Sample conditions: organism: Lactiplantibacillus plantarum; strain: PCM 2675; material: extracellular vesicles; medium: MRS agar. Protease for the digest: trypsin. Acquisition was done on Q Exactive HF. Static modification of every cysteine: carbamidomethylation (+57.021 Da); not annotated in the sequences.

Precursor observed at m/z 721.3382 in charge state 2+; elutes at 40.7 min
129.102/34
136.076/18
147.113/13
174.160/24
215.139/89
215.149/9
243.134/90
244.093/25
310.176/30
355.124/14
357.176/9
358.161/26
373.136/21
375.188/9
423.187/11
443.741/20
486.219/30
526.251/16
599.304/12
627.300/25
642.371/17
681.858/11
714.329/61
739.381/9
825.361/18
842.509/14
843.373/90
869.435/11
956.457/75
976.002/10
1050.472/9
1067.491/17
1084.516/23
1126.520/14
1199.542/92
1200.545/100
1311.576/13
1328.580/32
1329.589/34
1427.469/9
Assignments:
129.102	y1-18
136.076	imm(Y)
147.113	y1
215.139	a2
243.134	b2
244.093	internal-DQ
310.176	y2
355.124	internal-EDQ-18
357.176	internal-DQL
358.161	b3
373.136	internal-EDQ
486.219	b4
526.251	y4
599.304	b5
627.300	y5
714.329	y6
825.361	y7-18
843.373	y7
956.457	y8
1067.491	y9-17
1084.516	y9
1199.542	y10
1200.545	y10 13C
1328.580	y11
1329.589	y11 13C
Hits:
#1 IEDQLESTSEYK, 0.99
Theoretical neutral mass: 1440.6620 Da; Precursor mass error: -0.1 ppm; Explained intensity: 84%; Bonds covered: 10 of 11; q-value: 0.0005; Neutral mass: 1440.662 Da